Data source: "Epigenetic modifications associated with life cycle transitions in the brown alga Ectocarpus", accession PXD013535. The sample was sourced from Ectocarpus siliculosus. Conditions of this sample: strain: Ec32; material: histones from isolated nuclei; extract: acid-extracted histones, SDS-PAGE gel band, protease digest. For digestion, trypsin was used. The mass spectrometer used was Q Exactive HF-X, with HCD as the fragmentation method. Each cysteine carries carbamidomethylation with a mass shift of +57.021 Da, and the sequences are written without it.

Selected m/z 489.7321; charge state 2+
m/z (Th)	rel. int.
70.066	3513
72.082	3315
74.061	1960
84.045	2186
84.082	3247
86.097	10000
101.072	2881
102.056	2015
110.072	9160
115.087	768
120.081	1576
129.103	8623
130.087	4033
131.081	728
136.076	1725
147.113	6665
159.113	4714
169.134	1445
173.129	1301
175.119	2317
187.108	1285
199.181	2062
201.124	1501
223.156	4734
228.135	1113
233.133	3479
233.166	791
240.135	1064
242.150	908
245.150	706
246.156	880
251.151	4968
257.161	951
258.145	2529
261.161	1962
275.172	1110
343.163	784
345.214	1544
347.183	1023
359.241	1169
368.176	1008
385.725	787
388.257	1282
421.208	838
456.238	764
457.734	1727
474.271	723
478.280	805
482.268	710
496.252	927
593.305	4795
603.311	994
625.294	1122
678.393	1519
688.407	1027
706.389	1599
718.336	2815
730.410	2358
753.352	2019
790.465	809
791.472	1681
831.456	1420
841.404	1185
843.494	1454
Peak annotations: [(175.12, "y1 +R"), (246.16, "y2 +A"), (359.24, "y3 +I"), (474.27, "y4 +D"), (603.31, "y5 +E"), (718.34, "y6 +D"), (233.13, "a2"), (457.73, "precursor-CH4SO 2+"), (84.05, "imm E-H2O"), (86.10, "imm L/I"), (102.06, "imm E")]
Ranking:
1. M(ox)LDEDIAR: confident, 99%
Precursor mass error: +0.9 ppm | Backbone bonds with an ion: 6 of 7 | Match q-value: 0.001 | Protein match: Protein kinase (Partial) (Esi_0012_0049, D8LDG5) | Protein positions: 115-122 | Precursor neutral mass: 977.450 Da | Order taken from the database: M1-L2